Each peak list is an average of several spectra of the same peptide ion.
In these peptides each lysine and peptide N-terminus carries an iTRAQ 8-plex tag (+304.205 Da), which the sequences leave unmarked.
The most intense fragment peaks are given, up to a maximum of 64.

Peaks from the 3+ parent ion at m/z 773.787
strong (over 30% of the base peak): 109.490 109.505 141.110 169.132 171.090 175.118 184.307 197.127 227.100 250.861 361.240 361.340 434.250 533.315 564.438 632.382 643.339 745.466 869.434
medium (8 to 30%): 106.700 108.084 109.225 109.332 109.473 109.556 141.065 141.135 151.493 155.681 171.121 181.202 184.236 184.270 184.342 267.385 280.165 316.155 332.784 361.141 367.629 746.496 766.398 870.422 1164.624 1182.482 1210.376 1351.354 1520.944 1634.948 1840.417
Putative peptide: EVVLPSLIPVVPEPELER - 90%
Mods: only the fixed ones; Monoisotopic mass: 2318.3404 Da; Bond coverage: 8 of 17; Order not fixed by the main ion series: P5-I8, P9-V11, P12-E13, P14-E17
Peak labels:
175.118,y1
434.250,b1
533.315,b2
632.382,b3
643.339,y5
745.466,b4
869.434,y7
1164.624,y10

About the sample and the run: The material is from Arabidopsis thaliana. Precursors were fragmented using HCD.